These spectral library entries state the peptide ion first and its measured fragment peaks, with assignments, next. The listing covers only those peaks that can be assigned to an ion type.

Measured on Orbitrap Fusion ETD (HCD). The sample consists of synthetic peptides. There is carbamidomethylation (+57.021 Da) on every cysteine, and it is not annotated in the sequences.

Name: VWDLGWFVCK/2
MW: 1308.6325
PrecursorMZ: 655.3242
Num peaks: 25
120.080 5 immonium F
129.102 6 y1-18
130.086 4 y1-17
147.113 9 y1
159.091 20 immonium W
258.160 41 a2
260.106 2 int VC
274.119 4 int WD-28
286.155 33 b2
289.132 5 y2-18
302.113 18 int WD
307.143 45 y2
391.174 7 int GWF
401.181 43 b3
406.211 23 y3
472.218 5 int WDLG
490.244 3 int GWFV
553.279 28 y4
571.286 3 b5
597.277 5 y9-17^2
739.357 14 y5
796.380 55 y6
909.463 34 y7
1024.491 100 y8
1210.567 16 y9
Confidence: 0.99

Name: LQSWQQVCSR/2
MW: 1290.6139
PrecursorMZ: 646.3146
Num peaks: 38
101.071 2 immonium Q
159.091 3 immonium W
175.119 4 y1
214.156 2 a2
216.097 3 int QS
225.123 14 b2-17
242.150 30 b2
246.124 3 int SW-28
257.124 1 int QQ
262.151 5 y2
274.117 4 int SW
311.171 5 b3-18
312.155 1 b3-17
329.182 10 b3
380.182 2 y6-18^2
402.175 3 int QSW
405.155 2 y3-17
422.181 17 y3
482.227 2 y7^2
497.250 2 b4-18
516.737 2 y8-18^2
521.250 15 y4
530.234 2 int QSWQ
580.766 9 y9-18^2
631.299 2 y5-18
632.284 2 y5-17
637.312 3 parent-18^2
637.802 2 parent-17^2
649.307 24 y5
759.357 2 y6-18
760.341 7 y6-17
777.366 31 y6
963.445 25 y7
1032.462 4 y8-18
1033.446 4 y8-17
1050.477 100 y8
1161.506 5 y9-17
1178.540 3 y9
Confidence: 0.99

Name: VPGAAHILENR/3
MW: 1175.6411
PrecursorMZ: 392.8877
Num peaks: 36
110.071 19 immonium H
127.086 4 int PG-28
129.065 3 int GA
155.081 10 int PG
169.133 10 a2
175.119 11 y1
197.128 5 b2
209.103 8 int AH
223.156 4 int HI-28
226.118 18 int PGA
251.149 5 int HI
272.134 6 y2-17
280.140 4 int AAH
289.161 32 y2
297.155 15 int PGAA
322.186 4 int AHI
337.161 13 int GAAH
359.864 67 y10^3
391.219 32 y6^2
400.191 3 y3-18
418.203 31 y3
426.736 16 y7^2
434.214 56 int PGAAH
462.256 10 y8^2
490.766 78 y9^2
514.263 3 y4-17
530.288 3 y10-18^2
530.784 4 y10-17^2
531.288 100 y4
539.293 60 y10^2
547.298 11 int PGAAHI
644.371 58 y5
781.430 29 y6
852.467 9 y7
923.508 4 y8
980.524 9 y9
Confidence: 0.99